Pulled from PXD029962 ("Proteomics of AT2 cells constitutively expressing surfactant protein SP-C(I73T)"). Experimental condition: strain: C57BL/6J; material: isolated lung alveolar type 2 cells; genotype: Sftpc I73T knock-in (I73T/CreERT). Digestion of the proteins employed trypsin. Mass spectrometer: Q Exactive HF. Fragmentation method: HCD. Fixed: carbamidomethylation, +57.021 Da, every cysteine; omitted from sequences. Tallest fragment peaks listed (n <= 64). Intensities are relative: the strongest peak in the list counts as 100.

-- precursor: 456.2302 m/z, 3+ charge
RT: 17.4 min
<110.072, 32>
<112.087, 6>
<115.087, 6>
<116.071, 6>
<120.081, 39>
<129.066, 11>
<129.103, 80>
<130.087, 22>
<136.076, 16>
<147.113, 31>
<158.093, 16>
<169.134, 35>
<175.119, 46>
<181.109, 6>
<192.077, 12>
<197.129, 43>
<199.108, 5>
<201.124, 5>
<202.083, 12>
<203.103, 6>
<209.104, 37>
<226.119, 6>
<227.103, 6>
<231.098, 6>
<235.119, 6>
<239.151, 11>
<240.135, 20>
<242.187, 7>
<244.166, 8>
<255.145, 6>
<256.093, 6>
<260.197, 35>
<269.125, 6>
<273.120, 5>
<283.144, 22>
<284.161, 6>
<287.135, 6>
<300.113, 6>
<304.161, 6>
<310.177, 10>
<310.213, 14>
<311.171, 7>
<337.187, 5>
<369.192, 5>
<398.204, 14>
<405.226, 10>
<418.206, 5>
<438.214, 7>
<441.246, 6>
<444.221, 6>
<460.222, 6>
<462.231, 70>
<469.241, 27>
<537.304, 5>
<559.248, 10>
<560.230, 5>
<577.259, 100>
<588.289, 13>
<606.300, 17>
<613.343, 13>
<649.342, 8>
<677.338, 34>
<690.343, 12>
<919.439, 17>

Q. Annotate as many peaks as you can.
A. {"110.072": "H immonium", "112.087": "R-NH3 immonium", "158.093": "y1-NH3", "169.134": "internal PV-CO", "175.119": "y1", "181.109": "a2", "197.129": "internal PV", "202.083": "internal SN", "203.103": "internal TE-CO", "209.104": "b2", "231.098": "internal TE", "235.119": "internal HP", "273.120": "internal SNA", "284.161": "internal PVS", "287.135": "y2-NH3", "304.161": "y2", "398.204": "internal PVSN", "405.226": "b4", "438.214": "y8^2+", "444.221": "y4-H2O", "462.231": "y4", "469.241": "internal PVSNA", "559.248": "y5-H2O", "560.230": "y5-NH3", "577.259": "y5", "588.289": "b6-H2O", "606.300": "b6", "649.342": "a7", "677.338": "b7", "690.343": "y6"}

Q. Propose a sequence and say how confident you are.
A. AHPVSNAIDGTER (99%)

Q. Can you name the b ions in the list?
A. b2, b4, b6 and b7.